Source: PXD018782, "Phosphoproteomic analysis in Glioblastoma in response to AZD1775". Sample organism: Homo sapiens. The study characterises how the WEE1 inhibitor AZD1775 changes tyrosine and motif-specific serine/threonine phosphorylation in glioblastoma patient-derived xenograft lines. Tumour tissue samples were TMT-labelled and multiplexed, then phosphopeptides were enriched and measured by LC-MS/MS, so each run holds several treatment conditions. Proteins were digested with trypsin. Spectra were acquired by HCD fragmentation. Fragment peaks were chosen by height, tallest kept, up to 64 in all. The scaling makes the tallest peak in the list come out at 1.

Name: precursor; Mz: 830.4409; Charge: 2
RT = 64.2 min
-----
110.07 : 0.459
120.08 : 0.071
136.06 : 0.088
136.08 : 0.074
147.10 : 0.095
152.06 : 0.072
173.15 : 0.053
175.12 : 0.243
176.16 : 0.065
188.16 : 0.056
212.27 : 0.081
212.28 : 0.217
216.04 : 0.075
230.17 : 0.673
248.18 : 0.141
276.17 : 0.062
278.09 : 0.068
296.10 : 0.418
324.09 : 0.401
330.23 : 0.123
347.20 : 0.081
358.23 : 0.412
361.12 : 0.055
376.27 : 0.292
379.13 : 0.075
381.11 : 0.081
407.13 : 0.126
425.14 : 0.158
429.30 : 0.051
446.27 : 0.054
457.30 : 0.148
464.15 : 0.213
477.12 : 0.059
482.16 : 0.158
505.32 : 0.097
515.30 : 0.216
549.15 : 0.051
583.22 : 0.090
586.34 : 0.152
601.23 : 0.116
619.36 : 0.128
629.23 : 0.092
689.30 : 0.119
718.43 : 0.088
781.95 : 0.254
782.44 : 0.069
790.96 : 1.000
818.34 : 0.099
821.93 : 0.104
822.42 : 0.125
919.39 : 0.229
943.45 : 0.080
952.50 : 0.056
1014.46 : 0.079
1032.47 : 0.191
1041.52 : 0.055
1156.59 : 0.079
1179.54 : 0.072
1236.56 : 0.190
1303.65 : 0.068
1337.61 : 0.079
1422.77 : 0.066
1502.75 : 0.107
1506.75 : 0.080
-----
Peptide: (+229.16)-QVEY(+79.97)LVNEK(+229.16), probability 0.99
Mods: a TMT 6/10/11-plex tag on the N-terminus, phosphorylation on Y4 and a TMT 6/10/11-plex tag on K9
Calculated monoisotopic mass: 1658.8686 Da
Precursor error: -0.8 ppm
Cleavages seen: 7 of 8
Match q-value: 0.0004
Protein: Aspartate aminotransferase, cytoplasmic (GOT1, P17174)
Residues: 370-378
Organism: Homo sapiens
Precursor neutral mass: 1658.867 Da
Fragment matches:
whole tag 230.17
b1 358.23
y1 376.27
b3 586.34
b2 457.30
y3 619.36
a1 330.23
y2 505.32
y4 718.43
immonium Y(ph) 216.04
immonium Y 136.08
b6 1041.52
a2 429.30